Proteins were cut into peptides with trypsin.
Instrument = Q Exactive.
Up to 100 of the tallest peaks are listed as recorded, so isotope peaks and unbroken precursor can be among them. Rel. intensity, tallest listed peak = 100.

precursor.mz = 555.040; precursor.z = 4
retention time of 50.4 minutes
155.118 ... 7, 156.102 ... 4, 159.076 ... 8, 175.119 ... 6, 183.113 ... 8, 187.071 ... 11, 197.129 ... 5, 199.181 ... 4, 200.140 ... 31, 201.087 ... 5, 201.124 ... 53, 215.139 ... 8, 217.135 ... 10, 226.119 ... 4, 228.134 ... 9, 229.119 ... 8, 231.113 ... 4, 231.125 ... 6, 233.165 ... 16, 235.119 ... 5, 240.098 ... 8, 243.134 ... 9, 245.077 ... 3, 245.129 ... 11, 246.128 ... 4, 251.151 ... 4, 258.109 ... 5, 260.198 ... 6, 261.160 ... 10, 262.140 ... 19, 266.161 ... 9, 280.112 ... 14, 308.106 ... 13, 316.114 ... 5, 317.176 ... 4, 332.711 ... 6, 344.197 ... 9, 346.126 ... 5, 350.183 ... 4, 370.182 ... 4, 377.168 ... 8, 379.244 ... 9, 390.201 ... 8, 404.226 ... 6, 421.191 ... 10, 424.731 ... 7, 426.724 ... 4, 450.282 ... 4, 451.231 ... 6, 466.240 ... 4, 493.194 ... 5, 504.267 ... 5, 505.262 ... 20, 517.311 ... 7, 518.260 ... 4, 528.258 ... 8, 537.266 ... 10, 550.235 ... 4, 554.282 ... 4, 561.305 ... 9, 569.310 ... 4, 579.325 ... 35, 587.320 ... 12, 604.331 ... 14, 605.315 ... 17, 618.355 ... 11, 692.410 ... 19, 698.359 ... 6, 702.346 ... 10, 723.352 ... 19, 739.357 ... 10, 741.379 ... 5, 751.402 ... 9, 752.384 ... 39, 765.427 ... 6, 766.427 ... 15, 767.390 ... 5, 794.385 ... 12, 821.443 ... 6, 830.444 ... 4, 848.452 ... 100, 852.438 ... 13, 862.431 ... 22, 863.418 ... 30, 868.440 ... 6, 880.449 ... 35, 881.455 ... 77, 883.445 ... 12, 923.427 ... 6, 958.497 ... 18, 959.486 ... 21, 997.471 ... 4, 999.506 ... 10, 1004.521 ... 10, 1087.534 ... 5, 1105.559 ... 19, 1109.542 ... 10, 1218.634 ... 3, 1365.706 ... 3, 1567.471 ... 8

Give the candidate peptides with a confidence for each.
KHLAEIC[+57.0215]FLEQPFVKDDK
Probability: 99%

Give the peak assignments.
217.135: b_4-NH3^2+
262.140: y_2
266.161: b_2
344.197: internal PFV
377.168: y_3
379.244: b_3
390.201: internal FLE
421.191: internal IC[+57.0215]F
424.731: y_7^2+
426.724: b_7^2+
450.282: b_4
451.231: internal HLAE
505.262: y_4
518.260: internal FLEQ
550.235: internal EIC[+57.0215]F
579.325: b_5
587.320: internal PFVKD
604.331: y_5
692.410: b_6
702.346: internal PFVKDD
751.402: y_6
830.444: y_7-H2O
848.452: y_7
852.438: b_7
958.497: y_8-H2O
959.486: y_8-NH3
999.506: b_8
1087.534: y_9-H2O
1105.559: y_9
1218.634: y_10
1365.706: y_11
Probable co-eluting peptide: NIDFTIATGR (2+), giving y_1 175.119, b_2 228.134, y_4 404.226, y_5 517.311, y_6 618.355, y_7 765.427, y_8 880.449